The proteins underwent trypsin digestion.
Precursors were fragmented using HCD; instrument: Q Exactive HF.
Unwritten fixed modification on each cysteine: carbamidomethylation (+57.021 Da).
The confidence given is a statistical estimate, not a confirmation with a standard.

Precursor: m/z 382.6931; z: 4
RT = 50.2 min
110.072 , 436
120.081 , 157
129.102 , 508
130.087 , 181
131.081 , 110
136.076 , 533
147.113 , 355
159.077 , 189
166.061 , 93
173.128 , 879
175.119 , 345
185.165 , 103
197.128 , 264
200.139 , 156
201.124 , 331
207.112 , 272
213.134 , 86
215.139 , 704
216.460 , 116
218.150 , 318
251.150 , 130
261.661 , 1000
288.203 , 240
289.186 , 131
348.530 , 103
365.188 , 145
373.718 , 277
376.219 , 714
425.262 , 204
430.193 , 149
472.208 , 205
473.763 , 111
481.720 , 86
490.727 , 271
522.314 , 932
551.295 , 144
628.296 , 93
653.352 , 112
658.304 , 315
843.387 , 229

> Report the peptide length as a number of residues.
13 amino acid residues.

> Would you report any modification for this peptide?
No.

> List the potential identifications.
  SLAYIHSQGVCHR, probability 0.99

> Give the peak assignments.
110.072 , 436 imm H
120.081 , 157 ?
129.102 , 508 ?
130.087 , 181 ?
131.081 , 110 ?
136.076 , 533 imm Y
147.113 , 355 ?
159.077 , 189 ?
166.061 , 93 ?
173.128 , 879 a2
175.119 , 345 y1
185.165 , 103 ?
197.128 , 264 ?
200.139 , 156 ?
201.124 , 331 b2
207.112 , 272 ?
213.134 , 86 ?
215.139 , 704 ?
216.460 , 116 ?
218.150 , 318 ?
251.150 , 130 ?
261.661 , 1000 ?
288.203 , 240 ?
289.186 , 131 ?
348.530 , 103 ?
365.188 , 145 ?
373.718 , 277 ?
376.219 , 714 ?
425.262 , 204 ?
430.193 , 149 ?
472.208 , 205 y3
473.763 , 111 ?
481.720 , 86 y8-H2O 2+
490.727 , 271 y8 2+
522.314 , 932 ?
551.295 , 144 ?
628.296 , 93 y5
653.352 , 112 ?
658.304 , 315 ?
843.387 , 229 y7

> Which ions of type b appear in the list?
b2.

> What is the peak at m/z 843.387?
The signal at m/z 843.387 is annotated y7: the last 7 residues (SQGVCHR), charge 1+.

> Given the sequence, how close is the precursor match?
The calculated m/z is 382.6926, so the error is +1.3 ppm.